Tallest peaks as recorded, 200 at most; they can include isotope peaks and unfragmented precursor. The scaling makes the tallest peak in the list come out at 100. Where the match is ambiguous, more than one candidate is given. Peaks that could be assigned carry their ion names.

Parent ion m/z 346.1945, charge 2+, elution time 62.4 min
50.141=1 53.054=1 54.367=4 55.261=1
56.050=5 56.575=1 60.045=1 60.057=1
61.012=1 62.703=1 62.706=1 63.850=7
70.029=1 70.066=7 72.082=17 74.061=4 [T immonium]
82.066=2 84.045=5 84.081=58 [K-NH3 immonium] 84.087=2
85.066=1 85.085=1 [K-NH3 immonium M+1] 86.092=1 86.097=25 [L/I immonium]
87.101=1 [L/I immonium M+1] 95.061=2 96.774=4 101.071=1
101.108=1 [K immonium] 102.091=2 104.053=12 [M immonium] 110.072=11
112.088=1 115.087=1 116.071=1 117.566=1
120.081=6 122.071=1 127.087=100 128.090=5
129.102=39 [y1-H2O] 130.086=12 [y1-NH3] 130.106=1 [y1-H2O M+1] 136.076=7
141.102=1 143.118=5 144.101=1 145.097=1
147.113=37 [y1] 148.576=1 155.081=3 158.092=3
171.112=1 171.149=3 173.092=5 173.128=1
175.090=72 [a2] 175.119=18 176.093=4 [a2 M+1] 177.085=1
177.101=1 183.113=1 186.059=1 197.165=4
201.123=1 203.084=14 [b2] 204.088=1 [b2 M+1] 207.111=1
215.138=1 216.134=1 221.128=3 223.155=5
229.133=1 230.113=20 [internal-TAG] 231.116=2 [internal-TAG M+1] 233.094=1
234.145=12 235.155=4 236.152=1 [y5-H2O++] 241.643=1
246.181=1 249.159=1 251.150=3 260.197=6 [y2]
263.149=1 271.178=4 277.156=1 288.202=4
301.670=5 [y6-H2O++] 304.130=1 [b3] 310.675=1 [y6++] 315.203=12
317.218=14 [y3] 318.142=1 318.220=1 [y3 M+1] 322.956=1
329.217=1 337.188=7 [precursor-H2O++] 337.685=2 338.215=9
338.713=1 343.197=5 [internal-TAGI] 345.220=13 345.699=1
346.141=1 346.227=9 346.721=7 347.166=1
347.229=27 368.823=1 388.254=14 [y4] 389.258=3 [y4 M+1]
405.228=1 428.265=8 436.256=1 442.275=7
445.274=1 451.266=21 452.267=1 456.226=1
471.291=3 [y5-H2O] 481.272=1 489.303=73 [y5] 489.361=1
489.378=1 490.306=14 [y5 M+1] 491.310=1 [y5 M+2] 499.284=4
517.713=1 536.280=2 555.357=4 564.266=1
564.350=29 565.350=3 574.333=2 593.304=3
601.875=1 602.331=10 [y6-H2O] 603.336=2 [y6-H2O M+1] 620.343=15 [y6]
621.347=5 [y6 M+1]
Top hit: AMTAGIK
Confidence: confident
Order taken from the database: none

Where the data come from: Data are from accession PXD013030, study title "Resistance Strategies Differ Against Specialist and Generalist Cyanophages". Experimental condition: organism: Synechococcus; treatment: cyanophage infection. Proteolytic enzyme: trypsin. Peptides were fragmented with HCD and the spectra were recorded on Q Exactive.